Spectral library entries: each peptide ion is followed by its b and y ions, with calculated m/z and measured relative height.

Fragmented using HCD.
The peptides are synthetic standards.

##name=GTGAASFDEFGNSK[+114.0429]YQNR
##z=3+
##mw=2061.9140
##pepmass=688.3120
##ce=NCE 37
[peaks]
(159.076, 36.0%) "b2"
(175.119, 22.0%) "y1"
(216.098, 11.0%) "b3"
(287.135, 19.0%) "b4"
(289.162, 28.0%) "y2"
(358.172, 3.0%) "b5"
(411.714, 2.0%) "y5(2+)"
(417.220, 42.0%) "y3"
(455.230, 6.0%) "y6(2+)"
(512.252, 3.0%) "y7(2+)"
(540.763, 3.0%) "y8(2+)"
(580.284, 84.0%) "y4"
(614.297, 6.0%) "y9(2+)"
(736.332, 2.0%) "y11(2+)"
(822.422, 29.0%) "y5"
(909.454, 44.0%) "y6"
(1023.497, 34.0%) "y7"
(1080.518, 100.0%) "y8"
(1227.587, 49.0%) "y9"
(1356.629, 17.0%) "y10"
(1471.656, 21.0%) "y11"
(1618.724, 3.0%) "y12"

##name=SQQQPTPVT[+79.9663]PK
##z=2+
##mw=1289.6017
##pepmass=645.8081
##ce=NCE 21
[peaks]
(216.098, 24.0%) "b2"
(244.166, 7.0%) "y2"
(344.156, 18.0%) "b3"
(410.204, 3.0%) "y7(2+)"
(425.180, 8.0%) "y3"
(472.215, 39.0%) "b4"
(538.263, 24.0%) "y9(2+)"
(569.268, 1.0%) "b5"
(602.292, 3.0%) "y10(2+)"
(621.301, 19.0%) "y5"
(670.315, 6.0%) "b6"
(722.348, 3.0%) "y6"
(819.401, 100.0%) "y7"
(866.437, 5.0%) "b8"
(947.460, 3.0%) "y8"
(1075.518, 2.0%) "y9"

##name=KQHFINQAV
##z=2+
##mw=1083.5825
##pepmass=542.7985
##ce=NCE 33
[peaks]
(118.086, 44.0%) "y1"
(189.123, 45.0%) "y2"
(257.161, 13.0%) "b2"
(271.148, 4.0%) "b4(2+)"
(317.182, 10.0%) "y3"
(327.690, 17.0%) "b5(2+)"
(384.711, 70.0%) "b6(2+)"
(394.220, 44.0%) "b3"
(431.225, 16.0%) "y4"
(448.741, 100.0%) "b7(2+)"
(484.259, 47.0%) "b8(2+)"
(541.288, 44.0%) "b4"
(654.372, 72.0%) "b5"
(768.415, 58.0%) "b6"
(828.436, 8.0%) "y7"
(896.474, 26.0%) "b7"
(967.511, 11.0%) "b8"

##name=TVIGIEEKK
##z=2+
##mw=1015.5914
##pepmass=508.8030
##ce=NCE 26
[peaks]
(147.113, 2.0%) "y1"
(201.123, 55.0%) "b2"
(275.208, 7.0%) "y2"
(314.207, 5.0%) "b3"
(352.203, 1.0%) "y6(2+)"
(371.229, 4.0%) "b4"
(404.250, 3.0%) "y3"
(408.745, 44.0%) "y7(2+)"
(458.279, 5.0%) "y8(2+)"
(484.313, 1.0%) "b5"
(533.293, 7.0%) "y4"
(646.377, 5.0%) "y5"
(703.398, 53.0%) "y6"
(742.398, 2.0%) "b7"
(816.483, 100.0%) "y7"
(915.551, 1.0%) "y8"

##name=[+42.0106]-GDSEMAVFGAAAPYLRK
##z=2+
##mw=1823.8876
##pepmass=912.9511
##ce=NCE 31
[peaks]
(147.113, 2.0%) "y1"
(215.066, 3.0%) "b2"
(302.098, 13.0%) "b3"
(303.214, 5.0%) "y2"
(416.298, 3.0%) "y3"
(431.141, 92.0%) "b4"
(547.311, 6.0%) "y10(2+)"
(562.181, 85.0%) "b5"
(579.361, 2.0%) "y4"
(596.846, 4.0%) "y11(2+)"
(632.364, 4.0%) "y12(2+)"
(633.218, 97.0%) "b6"
(676.414, 42.0%) "y5"
(697.884, 6.0%) "y13(2+)"
(732.287, 28.0%) "b7"
(747.451, 24.0%) "y6"
(762.406, 1.0%) "y14(2+)"
(805.922, 5.0%) "y15(2+)"
(818.488, 29.0%) "y7"
(879.355, 5.0%) "b8"
(889.525, 17.0%) "y8"
(936.377, 4.0%) "b9"
(946.547, 72.0%) "y9"
(1007.414, 2.0%) "b10"
(1093.615, 100.0%) "y10"
(1192.684, 36.0%) "y11"
(1263.721, 21.0%) "y12"
(1394.761, 6.0%) "y13"

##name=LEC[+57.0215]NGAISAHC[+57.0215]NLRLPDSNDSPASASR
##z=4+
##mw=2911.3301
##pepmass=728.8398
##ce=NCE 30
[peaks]
(175.119, 6.7%) "y1"
(243.134, 56.2%) "b2"
(294.659, 27.0%) "y6(2+)"
(333.188, 3.4%) "y3"
(338.175, 1.1%) "y7(2+)"
(420.220, 11.2%) "y4"
(491.257, 10.1%) "y5"
(588.310, 42.7%) "y6"
(602.265, 3.4%) "y12(2+)"
(666.313, 10.1%) "y18(3+)"
(675.342, 27.0%) "y7"
(689.992, 3.4%) "y19(3+)"
(719.003, 15.7%) "y20(3+)"
(736.858, 4.5%) "y14(2+)"
(756.698, 14.6%) "y21(3+)"
(780.377, 10.1%) "y22(3+)"
(790.369, 4.5%) "y8"
(793.400, 4.5%) "y15(2+)"
(799.384, 40.5%) "y23(3+)"
(831.713, 9.0%) "b23(3+)"
(837.398, 37.1%) "y24(3+)"
(850.422, 9.0%) "y16(2+)"
(890.742, 100.0%) "y25(3+)"
(904.412, 2.2%) "y9"
(930.437, 21.4%) "y17(2+)"
(933.756, 24.7%) "y26(3+)"
(991.444, 15.7%) "y10"
(998.966, 28.1%) "y18(2+)"
(1034.485, 11.2%) "y19(2+)"
(1078.001, 34.8%) "y20(2+)"
(1106.471, 1.1%) "y11"
(1119.505, 2.2%) "b20(2+)"
(1134.543, 15.7%) "y21(2+)"
(1163.021, 3.4%) "b21(2+)"
(1170.062, 3.4%) "y22(2+)"
(1198.572, 7.9%) "y23(2+)"
(1203.524, 5.6%) "y12"

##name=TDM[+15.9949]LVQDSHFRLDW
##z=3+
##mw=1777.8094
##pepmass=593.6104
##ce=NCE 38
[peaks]
(205.097, 47.6%) "y1"
(217.082, 87.8%) "b2"
(320.124, 21.9%) "y2"
(364.117, 61.0%) "b3"
(433.208, 3.7%) "y3"
(437.222, 46.3%) "y6(2+)"
(477.201, 8.5%) "b4"
(480.738, 42.7%) "y7(2+)"
(538.251, 12.2%) "y8(2+)"
(576.270, 2.4%) "b5"
(589.309, 41.5%) "y4"
(602.281, 20.7%) "y9(2+)"
(651.815, 35.4%) "y10(2+)"
(708.357, 12.2%) "y11(2+)"
(736.378, 100.0%) "y5"
(781.875, 1.2%) "y12(2+)"
(873.437, 34.2%) "y6"
(960.469, 54.9%) "y7"
(1075.496, 54.9%) "y8"
(1203.554, 50.0%) "y9"
(1302.623, 21.9%) "y10"
(1415.707, 3.7%) "y11"

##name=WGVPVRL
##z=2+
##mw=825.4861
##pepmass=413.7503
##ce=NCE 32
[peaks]
(132.102, 1.0%) "y1"
(242.666, 8.0%) "y4(2+)"
(244.108, 35.0%) "b2"
(288.203, 3.0%) "y2"
(343.176, 2.0%) "b3"
(387.271, 4.0%) "y3"
(484.324, 100.0%) "y4"
(583.393, 13.0%) "y5"
(640.414, 79.0%) "y6"

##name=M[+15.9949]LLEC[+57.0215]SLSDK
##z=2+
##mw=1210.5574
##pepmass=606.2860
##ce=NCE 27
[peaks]
(147.113, 5.0%) "y1"
(261.127, 38.0%) "b2"
(262.140, 6.0%) "y2"
(349.172, 17.0%) "y3"
(374.211, 38.0%) "b3"
(462.256, 4.0%) "y4"
(476.226, 6.0%) "y8(2+)"
(503.253, 5.0%) "b4"
(532.768, 2.0%) "y9(2+)"
(549.288, 13.0%) "y5"
(709.319, 31.0%) "y6"
(838.361, 73.0%) "y7"
(951.445, 100.0%) "y8"
(1064.529, 11.0%) "y9"

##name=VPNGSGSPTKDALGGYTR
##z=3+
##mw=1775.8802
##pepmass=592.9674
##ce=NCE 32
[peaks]
(175.119, 8.6%) "y1"
(197.128, 10.7%) "b2"
(311.171, 2.2%) "b3"
(439.230, 2.2%) "y3"
(490.762, 10.7%) "y9(2+)"
(496.251, 11.8%) "y4"
(512.246, 1.1%) "b6"
(520.754, 8.6%) "b11(2+)"
(553.273, 92.4%) "y5"
(556.273, 4.3%) "b12(2+)"
(589.812, 22.6%) "y11(2+)"
(599.278, 6.5%) "b7"
(612.815, 2.2%) "b13(2+)"
(633.328, 6.5%) "y12(2+)"
(661.839, 12.9%) "y13(2+)"
(666.357, 38.7%) "y6"
(705.355, 14.0%) "y14(2+)"
(733.865, 58.1%) "y15(2+)"
(737.394, 32.3%) "y7"
(790.887, 100.0%) "y16(2+)"
(797.379, 6.5%) "b9"
(839.413, 39.8%) "y17(2+)"
(852.421, 48.4%) "y8"
(980.516, 6.5%) "y9"
(1081.564, 2.2%) "y10"
(1178.616, 11.8%) "y11"

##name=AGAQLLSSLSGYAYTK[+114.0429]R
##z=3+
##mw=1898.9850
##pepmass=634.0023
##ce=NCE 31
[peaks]
(129.066, 17.0%) "b2"
(175.119, 14.0%) "y1"
(200.103, 27.0%) "b3"
(328.162, 22.0%) "b4"
(341.188, 11.0%) "y4(2+)"
(376.706, 8.0%) "y5(2+)"
(417.257, 13.0%) "y2"
(441.246, 21.0%) "b5"
(486.749, 5.0%) "y7(2+)"
(518.305, 46.0%) "y3"
(530.265, 13.0%) "y8(2+)"
(554.330, 19.0%) "b6"
(586.807, 5.0%) "y9(2+)"
(630.323, 5.0%) "y10(2+)"
(641.362, 4.0%) "b7"
(673.839, 13.0%) "y11(2+)"
(681.368, 90.0%) "y4"
(728.394, 10.0%) "b8"
(730.381, 16.0%) "y12(2+)"
(752.405, 100.0%) "y5"
(786.923, 7.0%) "y13(2+)"
(850.952, 5.0%) "y14(2+)"
(915.468, 23.0%) "y6"
(972.490, 50.0%) "y7"
(985.531, 6.0%) "b11"
(1059.522, 56.0%) "y8"
(1172.606, 7.0%) "y9"
(1259.638, 5.0%) "y10"
(1346.670, 8.0%) "y11"

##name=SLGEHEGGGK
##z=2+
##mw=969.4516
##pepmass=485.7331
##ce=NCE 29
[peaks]
(147.113, 3.0%) "y1"
(201.123, 19.0%) "b2"
(204.134, 2.0%) "y2"
(258.145, 6.0%) "b3"
(261.156, 2.0%) "y3"
(292.643, 5.0%) "y6(2+)"
(318.177, 9.0%) "y4"
(357.164, 1.0%) "y7(2+)"
(385.675, 41.0%) "y8(2+)"
(387.187, 2.0%) "b4"
(442.217, 23.0%) "y9(2+)"
(447.220, 11.0%) "y5"
(524.246, 3.0%) "b5"
(584.279, 22.0%) "y6"
(653.289, 3.0%) "b6"
(713.321, 7.0%) "y7"
(767.332, 2.0%) "b8"
(770.343, 100.0%) "y8"
(824.353, 4.0%) "b9"
(883.427, 2.0%) "y9"

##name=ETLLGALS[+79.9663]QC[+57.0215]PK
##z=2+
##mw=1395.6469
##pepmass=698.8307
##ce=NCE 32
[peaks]
(147.113, 14.0%) "y1"
(231.098, 13.0%) "b2"
(244.166, 14.0%) "y2"
(344.182, 18.0%) "b3"
(404.196, 10.0%) "y3"
(532.255, 6.0%) "y4"
(585.324, 6.0%) "b6"
(698.408, 100.0%) "b7"
(883.374, 5.0%) "y7"
(940.396, 30.0%) "y8"
(1053.480, 10.0%) "y9"

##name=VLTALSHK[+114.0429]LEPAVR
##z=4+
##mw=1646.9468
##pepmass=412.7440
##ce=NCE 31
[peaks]
(175.119, 16.0%) "y1"
(213.160, 16.0%) "b2"
(221.642, 23.0%) "y4(2+)"
(274.187, 11.0%) "y2"
(314.207, 2.0%) "b3"
(345.224, 17.0%) "y3"
(355.205, 2.0%) "y8(3+)"
(442.277, 100.0%) "y4"
(463.775, 2.0%) "y7(2+)"
(532.304, 20.0%) "y8(2+)"
(571.320, 15.0%) "y5"
(575.820, 20.0%) "y9(2+)"
(603.846, 4.0%) "b10(2+)"
(632.362, 23.0%) "y10(2+)"
(652.372, 2.0%) "b11(2+)"
(667.881, 27.0%) "y11(2+)"
(684.404, 17.0%) "y6"
(718.404, 15.0%) "y12(2+)"
(926.542, 9.0%) "y7"
(1063.601, 2.0%) "y8"
(1150.633, 1.0%) "y9"